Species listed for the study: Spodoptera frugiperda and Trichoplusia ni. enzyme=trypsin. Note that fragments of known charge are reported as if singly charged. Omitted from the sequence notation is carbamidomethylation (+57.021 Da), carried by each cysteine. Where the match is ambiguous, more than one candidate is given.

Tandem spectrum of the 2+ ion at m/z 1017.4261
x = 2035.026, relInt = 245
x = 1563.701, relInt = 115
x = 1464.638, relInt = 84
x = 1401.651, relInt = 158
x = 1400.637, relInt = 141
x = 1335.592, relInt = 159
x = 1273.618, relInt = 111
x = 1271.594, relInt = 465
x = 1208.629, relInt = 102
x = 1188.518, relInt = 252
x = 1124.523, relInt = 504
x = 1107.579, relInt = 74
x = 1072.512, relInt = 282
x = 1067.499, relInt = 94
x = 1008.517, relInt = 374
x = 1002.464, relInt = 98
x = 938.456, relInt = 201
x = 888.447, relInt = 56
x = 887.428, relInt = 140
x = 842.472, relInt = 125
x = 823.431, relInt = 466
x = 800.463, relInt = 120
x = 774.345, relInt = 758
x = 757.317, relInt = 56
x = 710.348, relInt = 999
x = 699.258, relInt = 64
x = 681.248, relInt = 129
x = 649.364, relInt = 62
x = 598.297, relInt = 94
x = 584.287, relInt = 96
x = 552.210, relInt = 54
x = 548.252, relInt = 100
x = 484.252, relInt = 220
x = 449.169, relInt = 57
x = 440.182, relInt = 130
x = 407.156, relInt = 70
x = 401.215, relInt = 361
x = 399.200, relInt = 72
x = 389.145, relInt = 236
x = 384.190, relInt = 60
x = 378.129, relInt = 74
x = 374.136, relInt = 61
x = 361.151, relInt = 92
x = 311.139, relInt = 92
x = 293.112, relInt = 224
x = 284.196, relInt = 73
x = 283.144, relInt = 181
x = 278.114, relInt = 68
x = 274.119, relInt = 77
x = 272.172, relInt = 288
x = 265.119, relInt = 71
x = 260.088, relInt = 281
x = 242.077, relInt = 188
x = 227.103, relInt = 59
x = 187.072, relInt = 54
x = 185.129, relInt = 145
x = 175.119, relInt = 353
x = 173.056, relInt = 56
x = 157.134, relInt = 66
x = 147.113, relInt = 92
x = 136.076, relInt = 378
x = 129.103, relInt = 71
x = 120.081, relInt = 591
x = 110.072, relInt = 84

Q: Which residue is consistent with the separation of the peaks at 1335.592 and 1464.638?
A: The peaks are 129.046 apart, matching glutamate (E) with residue mass 129.043.

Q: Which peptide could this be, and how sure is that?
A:
* DGSFYEFGEDIPEM[Oxidation]PER (99%)

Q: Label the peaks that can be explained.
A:
120.08	imm(F)
136.08	imm(Y)
173.06	b2
175.12	y1
242.08	b3-H2O
260.09	b3
374.14	internal PEM[Oxidation]
384.19	y3-NH3
389.15	b4-H2O
401.22	y3
407.16	b4
440.18	internal FYE
449.17	internal FGED
484.25	y4-CH4SO
548.25	y4
552.21	b5-H2O
681.25	b6-H2O
699.26	b6
710.35	y6-CH4SO
757.32	y6-NH3
774.35	y6
823.43	y7-CH4SO
887.43	y7
938.46	y8-CH4SO
1002.46	y8
1067.50	y9-CH4SO
1124.52	y10-CH4SO
1188.52	y10
1271.59	y11-CH4SO
1335.59	y11
1400.64	y12-CH4SO
1401.65	y12-CH4SO+i
1464.64	y12
1563.70	y13-CH4SO

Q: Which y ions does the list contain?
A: y1, y3, y4, y6, y7, y8, y10, y11 and y12.

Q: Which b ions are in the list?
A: b2, b3, b4 and b6.

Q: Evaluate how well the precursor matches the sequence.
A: The mass error is +0.8 ppm, as the calculated m/z is 1017.4253.